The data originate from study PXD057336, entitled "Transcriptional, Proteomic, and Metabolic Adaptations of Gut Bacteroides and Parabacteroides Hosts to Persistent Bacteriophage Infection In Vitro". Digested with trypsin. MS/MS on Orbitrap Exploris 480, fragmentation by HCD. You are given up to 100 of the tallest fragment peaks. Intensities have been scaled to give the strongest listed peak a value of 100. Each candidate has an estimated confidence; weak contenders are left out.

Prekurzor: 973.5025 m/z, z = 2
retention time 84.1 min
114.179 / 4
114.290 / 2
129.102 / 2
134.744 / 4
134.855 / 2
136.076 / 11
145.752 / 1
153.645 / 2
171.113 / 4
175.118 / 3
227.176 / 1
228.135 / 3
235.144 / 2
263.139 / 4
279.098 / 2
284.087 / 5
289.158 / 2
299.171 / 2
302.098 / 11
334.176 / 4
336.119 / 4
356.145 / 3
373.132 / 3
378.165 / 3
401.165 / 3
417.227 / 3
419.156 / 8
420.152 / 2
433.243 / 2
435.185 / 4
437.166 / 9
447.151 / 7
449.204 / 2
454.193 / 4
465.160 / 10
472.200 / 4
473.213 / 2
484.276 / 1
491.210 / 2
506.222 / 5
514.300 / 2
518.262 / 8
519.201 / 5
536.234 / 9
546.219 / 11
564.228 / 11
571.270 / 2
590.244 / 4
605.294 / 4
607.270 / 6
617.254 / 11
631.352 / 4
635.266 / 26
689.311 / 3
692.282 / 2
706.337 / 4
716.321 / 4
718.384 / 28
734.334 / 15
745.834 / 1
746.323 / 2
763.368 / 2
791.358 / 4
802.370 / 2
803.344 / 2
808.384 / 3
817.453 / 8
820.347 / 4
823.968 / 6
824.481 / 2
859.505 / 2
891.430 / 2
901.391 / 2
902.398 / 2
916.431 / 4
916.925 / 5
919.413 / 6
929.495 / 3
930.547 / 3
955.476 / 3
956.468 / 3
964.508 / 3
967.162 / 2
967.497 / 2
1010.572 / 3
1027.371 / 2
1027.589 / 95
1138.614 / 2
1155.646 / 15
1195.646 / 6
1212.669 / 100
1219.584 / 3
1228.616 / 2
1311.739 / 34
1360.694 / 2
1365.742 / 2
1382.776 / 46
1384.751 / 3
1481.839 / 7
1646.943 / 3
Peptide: EGDYVAVGQPLVSITQNR (confidence 0.99)
Precursor error: -0.0 ppm
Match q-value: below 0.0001
Measured neutral mass: 1944.990 Da
Matched peaks: 175.118 y1, 289.158 y2, 518.262 y4, 631.352 y5, 718.384 y6, 817.453 y7, 1027.589 y9, 514.300 y9++, 1155.646 y10, 1212.669 y11, 1311.739 y12, 1382.776 y13, 1481.839 y14, 302.098 b3, 465.160 b4, 564.228 b5, 635.266 b6, 734.334 b7, 791.358 b8, 919.413 b9, 1228.616 b12, 1010.572 y9-NH3, 1138.614 y10-NH3, 1195.646 y11-NH3, 1365.742 y13-NH3, 284.087 b3-H2O, 447.151 b4-H2O, 546.219 b5-H2O, 617.254 b6-H2O, 716.321 b7-H2O, 902.398 b9-NH3, 437.166 a4, 536.234 a5, 607.270 a6, 706.337 a7, 964.508 parent-H2O++, 171.113 int. VA, 228.135 int. AVG, 235.144 int. YV-CO, 263.139 int. YV, 279.098 int. DY, 334.176 int. YVA, 336.119 int. GDY, 378.165 int. DYV, 433.243 int. YVAV, 435.185 int. GDYV, 449.204 int. DYVA, 136.076 imm Y